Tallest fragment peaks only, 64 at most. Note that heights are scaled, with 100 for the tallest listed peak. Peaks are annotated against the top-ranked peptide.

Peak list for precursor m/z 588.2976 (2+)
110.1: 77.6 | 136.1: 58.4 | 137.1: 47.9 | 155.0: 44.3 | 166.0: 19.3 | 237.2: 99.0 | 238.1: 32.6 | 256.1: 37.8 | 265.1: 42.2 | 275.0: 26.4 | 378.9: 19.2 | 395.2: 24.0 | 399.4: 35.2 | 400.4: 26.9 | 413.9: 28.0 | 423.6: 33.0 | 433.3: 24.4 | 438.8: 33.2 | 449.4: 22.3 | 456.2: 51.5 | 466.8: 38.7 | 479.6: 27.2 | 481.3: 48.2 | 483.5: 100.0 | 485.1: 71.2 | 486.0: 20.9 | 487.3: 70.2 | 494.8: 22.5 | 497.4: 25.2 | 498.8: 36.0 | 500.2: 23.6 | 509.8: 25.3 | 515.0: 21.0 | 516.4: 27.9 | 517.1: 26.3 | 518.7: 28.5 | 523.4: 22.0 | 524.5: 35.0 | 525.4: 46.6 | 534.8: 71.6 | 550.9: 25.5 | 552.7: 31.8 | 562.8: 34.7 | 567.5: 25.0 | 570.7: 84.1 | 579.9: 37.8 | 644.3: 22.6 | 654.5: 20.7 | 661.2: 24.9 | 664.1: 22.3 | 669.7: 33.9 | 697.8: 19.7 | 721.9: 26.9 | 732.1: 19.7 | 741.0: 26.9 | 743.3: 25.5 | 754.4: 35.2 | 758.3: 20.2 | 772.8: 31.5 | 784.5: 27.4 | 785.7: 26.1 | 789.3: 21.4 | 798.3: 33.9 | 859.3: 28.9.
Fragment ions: 155.0 -> y(1), 256.1 -> y(2), 524.5 -> y(4), 661.2 -> y(5), 798.3 -> y(6), 456.2 -> y(7)(2+), 265.1 -> b(2), 789.3 -> b(6), 644.3 -> y(5)-NH3, 237.2 -> a(2), 110.1 -> Imm-H, 136.1 -> Imm-Y
Possible peptides: {"TYLHHHMTK[+8.0142]": "99%"}
Calculated monoisotopic mass: 1174.5797 Da
Bonds covered: 7 of 8
From protein: GDP-fucose protein O-fucosyltransferase 3 (FUT10, Q6P4F1)
Order taken from the database: T1-Y2

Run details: The biological material was derived from Homo sapiens. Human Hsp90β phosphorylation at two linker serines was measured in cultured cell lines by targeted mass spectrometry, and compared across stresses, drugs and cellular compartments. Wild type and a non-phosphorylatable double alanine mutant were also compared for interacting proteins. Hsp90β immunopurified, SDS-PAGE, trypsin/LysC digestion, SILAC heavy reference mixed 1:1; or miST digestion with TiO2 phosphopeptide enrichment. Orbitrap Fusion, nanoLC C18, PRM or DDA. Measured on Orbitrap Fusion. Fragment masses are of low resolution, good to about 0.5 m/z.